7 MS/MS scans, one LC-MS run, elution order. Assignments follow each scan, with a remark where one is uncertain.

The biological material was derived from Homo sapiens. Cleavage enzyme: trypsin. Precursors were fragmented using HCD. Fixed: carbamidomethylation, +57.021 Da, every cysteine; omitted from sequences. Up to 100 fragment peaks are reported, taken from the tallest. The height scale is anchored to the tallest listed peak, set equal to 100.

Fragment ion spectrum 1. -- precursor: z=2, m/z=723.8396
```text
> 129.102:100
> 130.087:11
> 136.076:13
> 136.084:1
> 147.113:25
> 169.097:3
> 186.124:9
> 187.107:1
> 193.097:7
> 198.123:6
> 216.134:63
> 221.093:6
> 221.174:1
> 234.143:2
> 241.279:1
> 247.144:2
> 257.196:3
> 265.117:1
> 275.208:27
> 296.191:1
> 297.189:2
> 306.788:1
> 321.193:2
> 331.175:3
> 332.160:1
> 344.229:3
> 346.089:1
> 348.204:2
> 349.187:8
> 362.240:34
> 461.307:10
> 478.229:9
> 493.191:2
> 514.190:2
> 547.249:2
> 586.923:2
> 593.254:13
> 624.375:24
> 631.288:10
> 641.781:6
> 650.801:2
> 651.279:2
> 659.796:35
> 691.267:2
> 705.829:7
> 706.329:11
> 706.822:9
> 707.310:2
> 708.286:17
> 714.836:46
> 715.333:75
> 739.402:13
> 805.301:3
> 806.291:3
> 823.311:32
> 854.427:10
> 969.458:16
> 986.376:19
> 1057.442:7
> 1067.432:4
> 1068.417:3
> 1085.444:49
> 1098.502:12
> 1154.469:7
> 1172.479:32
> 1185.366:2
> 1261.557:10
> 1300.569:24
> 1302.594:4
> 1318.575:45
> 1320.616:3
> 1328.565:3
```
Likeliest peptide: KGYEDDDYVSKK, probability 0.99
Elemental formula: C63H95N15O24
Mass error: -1.9 ppm
Source protein: Cyclin-H (CCNH, P51946)
Species: Homo sapiens
Fragment annotation: 129.102 is y1-H2O, 130.087 is y1-NH3, 136.076 is Y immonium, 147.113 is y1, 169.097 is b2-NH3, 186.124 is b2, 187.107 is int. VS, 193.097 is int. GY-CO, 198.123 is int. SK-H2O, 216.134 is int. SK, 221.093 is int. GY, 257.196 is y2-H2O, 275.208 is y2, 321.193 is a3, 331.175 is b3-H2O, 332.160 is b3-NH3, 344.229 is y3-H2O, 346.089 is int. DDD, 349.187 is b3, 362.240 is y3, 461.307 is y4, 478.229 is b4, 493.191 is int. DDYV, 593.254 is b5, 624.375 is y5, 631.288 is y10++, 641.781 is b11-H2O++, 651.279 is y11-NH3++, 659.796 is y11++, 691.267 is b6-NH3, 708.286 is b6, 714.836 is precursor-H2O++, 715.333 is precursor-NH3++, 739.402 is y6, 805.301 is b7-H2O, 806.291 is b7-NH3, 823.311 is b7, 854.427 is y7, 969.458 is y8, 986.376 is b8, 1057.442 is a9, 1067.432 is b9-H2O, 1068.417 is b9-NH3, 1085.444 is b9, 1098.502 is y9, 1154.469 is b10-H2O, 1172.479 is b10, 1261.557 is y10, 1300.569 is b11, 1318.575 is y11

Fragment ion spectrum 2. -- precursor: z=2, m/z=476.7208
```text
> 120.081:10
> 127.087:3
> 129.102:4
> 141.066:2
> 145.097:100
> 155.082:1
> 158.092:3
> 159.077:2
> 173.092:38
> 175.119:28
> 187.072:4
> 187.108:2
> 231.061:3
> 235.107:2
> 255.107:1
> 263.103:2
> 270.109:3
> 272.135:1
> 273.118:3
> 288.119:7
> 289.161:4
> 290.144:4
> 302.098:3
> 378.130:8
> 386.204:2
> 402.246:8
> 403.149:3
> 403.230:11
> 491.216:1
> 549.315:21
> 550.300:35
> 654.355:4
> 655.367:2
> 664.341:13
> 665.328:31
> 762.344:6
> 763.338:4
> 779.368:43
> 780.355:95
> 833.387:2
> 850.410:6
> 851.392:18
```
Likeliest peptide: TADDFLN[Deamidated]R, probability 0.99
Elemental formula: C40H61N11O16
Mass error: -2.9 ppm
Source protein: Cyclin-H (CCNH, P51946)
Species: Homo sapiens
Fragment annotation: 120.081 is F immonium, 145.097 is a2, 155.082 is b2-H2O, 158.092 is y1-NH3, 159.077 is int. AD-CO, 173.092 is b2, 175.119 is y1, 187.072 is int. AD, 231.061 is int. DD, 235.107 is int. DF-CO, 263.103 is int. DF, 270.109 is b3-H2O, 272.135 is y2-H2O, 273.118 is y2-NH3, 288.119 is b3, 290.144 is y2, 302.098 is int. ADD, 378.130 is int. DDF, 386.204 is y3-NH3, 403.149 is b4, 403.230 is y3, 491.216 is int. DDFL, 550.300 is y4, 665.328 is y5, 762.344 is y6-H2O, 780.355 is y6, 833.387 is y7-H2O, 851.392 is y7

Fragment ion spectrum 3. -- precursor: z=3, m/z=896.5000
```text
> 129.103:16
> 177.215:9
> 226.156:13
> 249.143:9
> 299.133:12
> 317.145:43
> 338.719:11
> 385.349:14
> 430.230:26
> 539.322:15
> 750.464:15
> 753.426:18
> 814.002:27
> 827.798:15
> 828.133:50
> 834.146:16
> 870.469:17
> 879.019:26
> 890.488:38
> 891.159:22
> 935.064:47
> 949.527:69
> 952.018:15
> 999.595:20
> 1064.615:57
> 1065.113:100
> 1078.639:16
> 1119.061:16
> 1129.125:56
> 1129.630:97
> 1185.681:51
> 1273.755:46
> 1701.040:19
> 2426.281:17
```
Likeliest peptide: STQLEMQLEKPKPVKPVTFSTGIK isolated at M+1, probability 0.90
Elemental formula: C121H204N30O36S
Source protein: CDK-activating kinase assembly factor MAT1 (MNAT1, P51948)
Species: Homo sapiens
Fragment annotation: 129.103 is y1-H2O, 226.156 is int. KP, 299.133 is b3-H2O, 317.145 is b3, 430.230 is b4, 539.322 is y10++, 814.002 is y15++, 890.488 is precursor-NH3+++, 935.064 is y17++, 949.527 is y9, 1064.615 is y19++, 1065.113 is y19++ isotope, 1129.125 is y20++, 1129.630 is y20++ isotope, 1185.681 is y21++, 1273.755 is y12

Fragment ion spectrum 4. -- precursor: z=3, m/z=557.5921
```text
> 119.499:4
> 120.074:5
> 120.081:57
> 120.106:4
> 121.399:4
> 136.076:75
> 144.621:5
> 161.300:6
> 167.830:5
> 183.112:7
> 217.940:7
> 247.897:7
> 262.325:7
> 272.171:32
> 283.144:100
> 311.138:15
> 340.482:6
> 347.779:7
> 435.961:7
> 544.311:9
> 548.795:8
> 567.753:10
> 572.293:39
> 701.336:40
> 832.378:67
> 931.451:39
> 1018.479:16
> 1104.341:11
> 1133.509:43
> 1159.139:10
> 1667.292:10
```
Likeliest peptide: FYLNN[Deamidated]SVMEYHPR, probability 0.65; or FYLN[Deamidated]NSVMEYHPR, probability 0.30
Source protein: Cyclin-H (CCNH, P51946)
Species: Homo sapiens
Fragment annotation, taking the likeliest candidate: 120.081 is F immonium, 136.076 is Y immonium, 272.171 is y2, 283.144 is a2, 311.138 is b2, 572.293 is y4, 701.336 is y5, 832.378 is y6, 931.451 is y7, 1018.479 is y8, 1133.509 is y9

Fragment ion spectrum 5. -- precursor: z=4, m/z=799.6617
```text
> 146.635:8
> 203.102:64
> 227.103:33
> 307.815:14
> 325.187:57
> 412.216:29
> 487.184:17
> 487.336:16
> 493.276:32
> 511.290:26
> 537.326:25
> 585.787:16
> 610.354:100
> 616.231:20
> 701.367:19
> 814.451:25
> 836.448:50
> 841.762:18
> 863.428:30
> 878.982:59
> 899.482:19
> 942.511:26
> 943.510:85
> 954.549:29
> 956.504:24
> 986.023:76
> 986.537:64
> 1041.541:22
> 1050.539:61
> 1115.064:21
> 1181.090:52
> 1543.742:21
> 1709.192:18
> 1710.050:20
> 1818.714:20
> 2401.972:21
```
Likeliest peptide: PVQSVVPEMEESGAQLLLEM[Oxidation]LTFNPHKR, probability 0.90
Elemental formula: C140H227N37O44S2
Mass error: +2.3 ppm
Source protein: Cyclin-dependent kinase 4 (CDK4, P11802)
Species: Homo sapiens
Fragment annotation: 227.103 is int. PE, 325.187 is b3, 412.216 is b4, 487.184 is int. PEME, 493.276 is b5-H2O, 511.290 is b5, 537.326 is y4, 610.354 is b6, 616.231 is int. PEMEE, 701.367 is y11++, 814.451 is y13++, 836.448 is b8, 899.482 is y7, 942.511 is y16++, 986.023 is y17++, 1041.541 is y18-H2O++, 1050.539 is y18++, 1115.064 is y19++

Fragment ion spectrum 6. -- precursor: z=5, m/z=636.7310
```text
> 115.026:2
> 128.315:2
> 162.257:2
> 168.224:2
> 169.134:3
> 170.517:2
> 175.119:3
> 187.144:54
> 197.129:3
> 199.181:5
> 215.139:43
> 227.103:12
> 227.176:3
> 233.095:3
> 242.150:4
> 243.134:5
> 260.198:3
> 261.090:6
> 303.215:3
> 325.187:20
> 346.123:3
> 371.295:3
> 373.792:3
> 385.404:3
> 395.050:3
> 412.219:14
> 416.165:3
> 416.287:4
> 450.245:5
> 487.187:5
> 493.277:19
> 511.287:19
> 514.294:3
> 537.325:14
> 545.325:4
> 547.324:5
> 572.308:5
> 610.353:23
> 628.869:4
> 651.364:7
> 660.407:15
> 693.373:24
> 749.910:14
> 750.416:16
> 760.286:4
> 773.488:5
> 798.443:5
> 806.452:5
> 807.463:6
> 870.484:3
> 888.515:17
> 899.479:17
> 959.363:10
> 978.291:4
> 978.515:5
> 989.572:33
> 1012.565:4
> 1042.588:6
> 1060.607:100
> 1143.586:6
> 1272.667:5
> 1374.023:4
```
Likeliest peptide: PVQSVVPEMEESGAQLLLEMLTFNPHKR, probability 0.99
Elemental formula: C140H227N37O43S2
Mass error: +1.0 ppm
Source protein: Cyclin-dependent kinase 4 (CDK4, P11802)
Species: Homo sapiens
Fragment annotation: 169.134 is a2, 175.119 is y1, 197.129 is b2, 303.215 is y2, 325.187 is b3, 346.123 is int. EES, 412.219 is b4, 450.245 is y7++, 487.187 is int. PEME, 493.277 is b5-H2O, 511.287 is b5, 537.325 is y4, 572.308 is y9++, 610.353 is b6, 651.364 is y5, 693.373 is y11++, 749.910 is y12++, 750.416 is y12++ isotope, 798.443 is y6, 806.452 is y13++, 870.484 is y14++, 899.479 is y7, 1012.565 is y8, 1143.586 is y9, 1272.667 is y10

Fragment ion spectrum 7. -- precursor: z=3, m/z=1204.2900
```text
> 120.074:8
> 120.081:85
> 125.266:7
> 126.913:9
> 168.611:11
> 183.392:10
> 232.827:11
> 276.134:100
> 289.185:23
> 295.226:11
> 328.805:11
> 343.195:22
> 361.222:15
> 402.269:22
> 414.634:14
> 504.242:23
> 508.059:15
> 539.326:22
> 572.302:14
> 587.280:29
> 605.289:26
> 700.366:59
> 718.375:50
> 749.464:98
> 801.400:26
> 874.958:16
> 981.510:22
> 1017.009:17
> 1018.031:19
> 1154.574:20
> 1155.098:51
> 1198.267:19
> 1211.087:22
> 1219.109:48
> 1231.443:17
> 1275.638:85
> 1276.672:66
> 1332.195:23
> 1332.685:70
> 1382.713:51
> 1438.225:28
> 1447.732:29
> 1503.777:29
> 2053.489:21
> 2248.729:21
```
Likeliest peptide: AGFLDTLQTLLEFQADVNIEDNEGNLPLHLAAK isolated at M+1, probability 0.90
Elemental formula: C161H253N41O53
Source protein: Cyclin-dependent kinase 4 inhibitor C (CDKN2C, P42773)
Species: Homo sapiens
Fragment annotation: 120.081 is F immonium, 276.134 is b3, 289.185 is y3, 343.195 is int. TLQ, 402.269 is y4, 504.242 is b5, 539.326 is y5, 587.280 is b6-H2O, 605.289 is b6, 700.366 is b7-H2O, 718.375 is b7, 749.464 is y7, 1017.009 is y19++, 1154.574 is y21++, 1198.267 is precursor-NH3+++, 1219.109 is y22++, 1275.638 is y23++, 1332.195 is y24++, 1332.685 is y24++ isotope, 1382.713 is y25++, 1438.225 is y26-NH3++